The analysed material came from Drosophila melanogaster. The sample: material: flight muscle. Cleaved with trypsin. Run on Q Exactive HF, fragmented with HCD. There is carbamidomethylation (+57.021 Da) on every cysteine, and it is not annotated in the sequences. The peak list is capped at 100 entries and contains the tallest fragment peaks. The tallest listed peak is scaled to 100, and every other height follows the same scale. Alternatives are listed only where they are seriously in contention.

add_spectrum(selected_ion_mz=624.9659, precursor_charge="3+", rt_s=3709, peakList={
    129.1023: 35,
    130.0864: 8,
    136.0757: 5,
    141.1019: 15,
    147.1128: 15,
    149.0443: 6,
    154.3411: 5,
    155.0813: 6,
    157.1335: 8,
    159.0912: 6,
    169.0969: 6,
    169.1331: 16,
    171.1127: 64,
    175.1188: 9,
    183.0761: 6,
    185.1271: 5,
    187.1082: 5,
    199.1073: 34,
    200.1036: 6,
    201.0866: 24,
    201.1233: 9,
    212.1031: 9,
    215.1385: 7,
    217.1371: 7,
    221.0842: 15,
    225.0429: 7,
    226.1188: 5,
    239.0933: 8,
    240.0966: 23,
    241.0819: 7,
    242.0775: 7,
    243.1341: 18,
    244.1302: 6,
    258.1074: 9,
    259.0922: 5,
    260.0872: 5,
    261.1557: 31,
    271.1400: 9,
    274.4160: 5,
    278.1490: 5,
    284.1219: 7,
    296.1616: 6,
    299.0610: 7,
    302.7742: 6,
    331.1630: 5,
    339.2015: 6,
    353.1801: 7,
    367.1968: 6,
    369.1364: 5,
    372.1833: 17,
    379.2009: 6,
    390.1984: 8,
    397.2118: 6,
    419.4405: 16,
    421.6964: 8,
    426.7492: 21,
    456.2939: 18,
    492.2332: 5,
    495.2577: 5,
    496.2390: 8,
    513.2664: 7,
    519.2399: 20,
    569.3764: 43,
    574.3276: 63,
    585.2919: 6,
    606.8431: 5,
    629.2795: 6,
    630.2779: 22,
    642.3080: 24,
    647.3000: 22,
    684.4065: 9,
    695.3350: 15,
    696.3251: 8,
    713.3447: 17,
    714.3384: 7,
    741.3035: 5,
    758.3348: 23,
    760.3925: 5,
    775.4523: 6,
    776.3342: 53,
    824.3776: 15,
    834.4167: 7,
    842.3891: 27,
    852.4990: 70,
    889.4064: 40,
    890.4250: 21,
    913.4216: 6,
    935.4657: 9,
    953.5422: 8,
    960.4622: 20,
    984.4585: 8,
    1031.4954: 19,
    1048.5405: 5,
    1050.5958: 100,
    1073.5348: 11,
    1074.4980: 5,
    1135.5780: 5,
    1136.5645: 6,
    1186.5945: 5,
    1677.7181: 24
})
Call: QAALEEAEAALEQEENK
Confidence: near certain
PTMs: none; Mass error: +0.5 ppm; Share of listed intensity explained: 33%; Backbone bonds with an ion: 14 of 16; Neutral mass: 1871.876 Da
Peaks accounted for:
* 129.1023 = y1-H2O
* 130.0864 = y1-NH3
* 147.1128 = y1
* 183.0761 = b2-NH3
* 200.1036 = b2
* 244.1302 = y2-NH3
* 261.1557 = y2
* 271.1400 = b3
* 367.1968 = b4-NH3
* 372.1833 = y3-H2O
* 390.1984 = y3
* 495.2577 = b5-H2O
* 496.2390 = b5-NH3
* 513.2664 = b5
* 519.2399 = y4
* 630.2779 = y5-NH3
* 642.3080 = b6
* 647.3000 = y5
* 695.3350 = b7-H2O
* 696.3251 = b7-NH3
* 713.3447 = b7
* 758.3348 = y6-H2O
* 776.3342 = y6
* 824.3776 = b8-H2O
* 842.3891 = b8
* 913.4216 = b9
* 960.4622 = y8
* 984.4585 = b10
* 1031.4954 = y9